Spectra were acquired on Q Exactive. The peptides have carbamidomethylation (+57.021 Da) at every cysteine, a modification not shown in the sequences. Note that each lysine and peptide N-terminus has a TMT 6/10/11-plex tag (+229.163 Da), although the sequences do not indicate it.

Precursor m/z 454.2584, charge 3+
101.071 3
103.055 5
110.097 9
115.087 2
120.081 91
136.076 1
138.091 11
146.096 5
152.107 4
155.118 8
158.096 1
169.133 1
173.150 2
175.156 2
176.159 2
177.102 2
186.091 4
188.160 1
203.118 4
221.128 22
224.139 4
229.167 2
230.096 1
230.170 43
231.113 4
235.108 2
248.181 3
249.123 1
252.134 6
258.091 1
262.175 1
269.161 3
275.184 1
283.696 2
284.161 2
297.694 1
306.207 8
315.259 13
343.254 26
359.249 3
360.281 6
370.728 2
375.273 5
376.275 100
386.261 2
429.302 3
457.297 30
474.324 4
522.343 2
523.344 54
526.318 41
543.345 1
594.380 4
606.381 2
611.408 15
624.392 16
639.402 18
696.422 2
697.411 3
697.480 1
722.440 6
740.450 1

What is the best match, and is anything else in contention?
INS(+79.97)LTFK (very strong)

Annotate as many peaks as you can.
376.275,y1
523.344,y2
262.175,y2 2+
624.392,y3
343.254,b1
457.297,b2
359.249,y1-NH3
606.381,y3-H2O
526.318,b3-H3PO4
639.402,b4-H3PO4
740.450,b5-H3PO4
315.259,a1
429.302,a2
221.128,int(TF-CO)
231.113,int(TF-H2O)
249.123,int(TF)
120.081,imm(F)
230.170,tag ion

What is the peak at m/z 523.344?
m/z 523.344 = y2; the last 2 residues (FK), charge 1+.

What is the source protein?
Dedicator of cytokinesis protein 6 (DOCK6, Q96HP0), residues 1306 to 1312.

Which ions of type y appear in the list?
y1, y2 and y3.